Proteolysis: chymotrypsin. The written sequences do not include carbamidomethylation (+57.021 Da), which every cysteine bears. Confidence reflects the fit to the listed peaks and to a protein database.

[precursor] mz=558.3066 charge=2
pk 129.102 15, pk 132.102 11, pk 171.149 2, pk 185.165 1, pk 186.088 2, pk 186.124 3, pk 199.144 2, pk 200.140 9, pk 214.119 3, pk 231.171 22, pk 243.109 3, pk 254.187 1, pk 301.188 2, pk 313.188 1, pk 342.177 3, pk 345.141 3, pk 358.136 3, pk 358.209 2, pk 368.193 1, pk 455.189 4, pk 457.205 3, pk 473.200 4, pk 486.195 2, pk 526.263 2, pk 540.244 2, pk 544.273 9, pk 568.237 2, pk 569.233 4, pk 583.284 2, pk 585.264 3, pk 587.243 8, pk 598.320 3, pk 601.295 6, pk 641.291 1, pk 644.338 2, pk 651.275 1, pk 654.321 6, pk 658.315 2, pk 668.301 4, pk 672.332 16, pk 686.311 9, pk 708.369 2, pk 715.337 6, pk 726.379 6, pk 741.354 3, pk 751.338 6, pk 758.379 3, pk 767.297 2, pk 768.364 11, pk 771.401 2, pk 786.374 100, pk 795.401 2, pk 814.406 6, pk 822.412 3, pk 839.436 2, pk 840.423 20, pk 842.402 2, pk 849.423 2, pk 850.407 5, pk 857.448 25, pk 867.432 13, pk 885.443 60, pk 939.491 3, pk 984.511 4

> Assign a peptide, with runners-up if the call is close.
AKTGADGANVVL (confidence 99%)

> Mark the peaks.
y1 = 132.102, internal-VV-CO = 171.149, internal-AN = 186.088, internal-NV-CO = 186.124, internal-VV = 199.144, b2 = 200.140, internal-NV = 214.119, y2 = 231.171, internal-GAN = 243.109, b3 = 301.188, internal-NVV = 313.188, internal-GANV = 342.177, internal-TGAD = 345.141, internal-DGAN = 358.136, b4 = 358.209, b6-H2O = 526.263, b6 = 544.273, b7-H2O = 583.284, b7 = 601.295, a8 = 644.338, b8-H2O = 654.321, b8 = 672.332, a9 = 758.379, b9-H2O = 768.364, b9 = 786.374, a10 = 857.448, b10-H2O = 867.432, b10 = 885.443, b11 = 984.511